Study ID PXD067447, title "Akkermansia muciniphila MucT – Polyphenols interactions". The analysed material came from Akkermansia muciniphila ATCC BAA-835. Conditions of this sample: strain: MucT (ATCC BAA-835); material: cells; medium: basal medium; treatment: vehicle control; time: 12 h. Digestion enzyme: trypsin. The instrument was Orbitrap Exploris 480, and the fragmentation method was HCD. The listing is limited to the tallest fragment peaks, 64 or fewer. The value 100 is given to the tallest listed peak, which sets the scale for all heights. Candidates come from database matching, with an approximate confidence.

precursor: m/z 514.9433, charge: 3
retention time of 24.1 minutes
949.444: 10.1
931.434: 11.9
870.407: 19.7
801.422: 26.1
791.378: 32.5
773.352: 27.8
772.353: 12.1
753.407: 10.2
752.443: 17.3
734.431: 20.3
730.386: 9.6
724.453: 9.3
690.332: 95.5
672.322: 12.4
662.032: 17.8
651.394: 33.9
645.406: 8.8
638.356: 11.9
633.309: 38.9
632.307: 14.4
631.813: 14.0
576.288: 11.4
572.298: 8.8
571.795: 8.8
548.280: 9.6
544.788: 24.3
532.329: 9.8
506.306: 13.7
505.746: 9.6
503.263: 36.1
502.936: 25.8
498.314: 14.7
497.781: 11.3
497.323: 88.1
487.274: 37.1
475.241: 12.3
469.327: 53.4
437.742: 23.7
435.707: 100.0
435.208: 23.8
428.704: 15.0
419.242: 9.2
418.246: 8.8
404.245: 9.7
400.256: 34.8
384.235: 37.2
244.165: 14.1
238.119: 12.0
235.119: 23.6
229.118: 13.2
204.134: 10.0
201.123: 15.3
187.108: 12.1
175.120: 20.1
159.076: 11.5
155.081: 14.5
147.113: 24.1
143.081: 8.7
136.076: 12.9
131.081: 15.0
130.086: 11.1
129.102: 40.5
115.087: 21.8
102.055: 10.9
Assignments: 175.120 y_1 +R, 475.241 y_3 +NW, 576.288 y_4 +T, 633.309 y_5 +G, 690.332 y_6 +G, 791.378 y_7 +T, 949.444 y_9 +GT, 384.235 b_3 +RLN, 497.323 b_4 +I, 651.394 b_6 +PG, 752.443 b_7 +T, 672.322 y_6-H2O, 931.434 y_9-H2O, 734.431 b_7-H2O, 418.246 b_8-H2O++, 469.327 a_4
Likeliest peptide: RLNIPGTTGGTNWR, probability 99%
Mods: none; Chemical formula: C66H107N23O20; Intensity explained: 36%; Bonds covered: 10 of 13; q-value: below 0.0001; Protein: 4-alpha-glucanotransferase (Amuc_1621, B2ULZ7); Location: 539-552; Precursor neutral mass: 1541.808 Da